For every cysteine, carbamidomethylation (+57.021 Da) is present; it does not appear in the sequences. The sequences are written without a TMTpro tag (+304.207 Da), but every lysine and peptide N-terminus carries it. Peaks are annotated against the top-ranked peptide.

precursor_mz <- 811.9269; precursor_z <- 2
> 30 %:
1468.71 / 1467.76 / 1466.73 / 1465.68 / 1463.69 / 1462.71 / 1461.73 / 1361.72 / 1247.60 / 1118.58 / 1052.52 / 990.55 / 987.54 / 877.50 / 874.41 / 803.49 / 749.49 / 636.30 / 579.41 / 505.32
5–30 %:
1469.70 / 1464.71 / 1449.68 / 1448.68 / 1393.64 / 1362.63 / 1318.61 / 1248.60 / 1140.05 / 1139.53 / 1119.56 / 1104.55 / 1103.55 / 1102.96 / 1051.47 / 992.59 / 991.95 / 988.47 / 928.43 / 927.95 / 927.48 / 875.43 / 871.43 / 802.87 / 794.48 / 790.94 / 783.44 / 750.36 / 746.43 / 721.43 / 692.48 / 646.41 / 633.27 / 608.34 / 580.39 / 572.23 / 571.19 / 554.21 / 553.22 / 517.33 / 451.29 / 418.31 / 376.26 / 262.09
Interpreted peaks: 262.09 y2 +SR, 633.27 y5 +NQE, 746.43 y6 +I, 874.41 y8 +GA, 987.54 y9 +L, 1118.58 y10 +M, 1247.60 y11 +E, 376.26 b1 +A, 505.32 b2 +E, 636.30 b3 +M, 749.49 b4 +L, 877.50 b6 +GA, 990.55 b7 +I, 1361.72 b10 +NQE, 1448.68 b11 +S, 608.34 a3, 721.43 a4, 802.87 prec-H2O++, 750.36 b4 13C, 875.43 y8 13C, 988.47 y9 13C, 1119.56 y10 13C, 1248.60 y11 13C, 1362.63 b10 13C, 1449.68 b11 13C
Shortlist: {"AEMLGAINQESR": 0.99}
Chemical formula: C61[13C]7H116N18[15N]2O23S
Intensity explained: 40%
Bonds covered: 8 of 11
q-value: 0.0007
Protein: Inositol 1,4,5-triphosphate receptor associated 2 (IRAG2, Q12912)
Precursor neutral mass: 1621.839 Da
Order not fixed by the main ion series: G5-A6, N8-E10

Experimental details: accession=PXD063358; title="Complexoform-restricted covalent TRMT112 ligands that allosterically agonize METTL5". This one is from Homo sapiens. Sample details: strain: Ramos; material: cells; extract: streptavidin enrichment of probe-labelled proteins (protein-directed ABPP); method: TMT multiplex, MS3, Orbitrap; multiplexed conditions: DMSO or competitors FWG-1A, FWG-1B, FWG-2A, FWG-2B (50 µM, 3 h) followed by alkyne probes FWG-3A, FWG-3B, FWG-4A, FWG-4B (10 µM, 1 h); fraction: 06. Peptides were produced with trypsin as the protease. Peptides were fragmented with CID. Fragments were measured at unit resolution, so match them within 0.5 m/z.